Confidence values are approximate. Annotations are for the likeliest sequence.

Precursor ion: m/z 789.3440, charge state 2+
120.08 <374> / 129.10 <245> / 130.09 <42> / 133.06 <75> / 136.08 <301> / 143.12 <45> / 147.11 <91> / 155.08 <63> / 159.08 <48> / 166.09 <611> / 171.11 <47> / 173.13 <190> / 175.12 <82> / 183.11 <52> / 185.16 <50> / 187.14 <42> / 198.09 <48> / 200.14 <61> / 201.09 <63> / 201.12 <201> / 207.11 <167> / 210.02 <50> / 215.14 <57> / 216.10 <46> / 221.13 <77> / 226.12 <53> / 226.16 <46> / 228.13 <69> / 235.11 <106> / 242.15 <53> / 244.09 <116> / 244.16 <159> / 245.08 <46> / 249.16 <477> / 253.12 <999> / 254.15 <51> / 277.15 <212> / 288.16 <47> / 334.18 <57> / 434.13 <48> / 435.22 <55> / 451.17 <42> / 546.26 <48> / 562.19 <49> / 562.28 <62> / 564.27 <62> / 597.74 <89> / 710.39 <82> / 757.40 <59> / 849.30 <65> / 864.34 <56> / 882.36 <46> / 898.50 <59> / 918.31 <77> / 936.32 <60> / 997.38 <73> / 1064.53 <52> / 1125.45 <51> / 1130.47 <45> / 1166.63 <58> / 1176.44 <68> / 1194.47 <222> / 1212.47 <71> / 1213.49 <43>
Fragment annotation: 166.09: y1 | 253.12: y2 | 277.15: b2 | 334.18: b3 | 435.22: b4 | 564.27: b5 | 882.36: b9 | 997.38: b10 | 1125.45: b11 | 1212.47: b12 | 235.11: y2-H2O | 546.26: b5-H2O | 864.34: b9-H2O | 1194.47: b12-H2O | 249.16: a2 | 143.12: int(IG-CO) | 159.08: int(GT) | 171.11: int(IG) | 173.13: int(SI-CO) | 183.11: int(SI-H2O) | 198.09: int(QS-H2O) | 201.12: int(SI) | 216.10: int(QS) | 244.09: int(DQ) | 288.16: int(SIS) | 120.08: F immonium | 136.08: Y immonium
Best candidate: YIGTEGGGM[+15.9949]DQSISF
Assignment confidence: almost certain, 99%
Modifications: oxidation on M9 | Mass error: +1.2 ppm | Explained intensity: 64% | From protein: N-acetylgalactosamine kinase (Galk2, A0A2B4RPJ4) | Organism: Stylophora pistillata | Measured neutral mass: 1576.673 Da | Specificity: one end was not made by the enzyme | Order not shown by the fragments: Y1-I2, G6-M9

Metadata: Proteins were digested with trypsin. Fragmentation by HCD.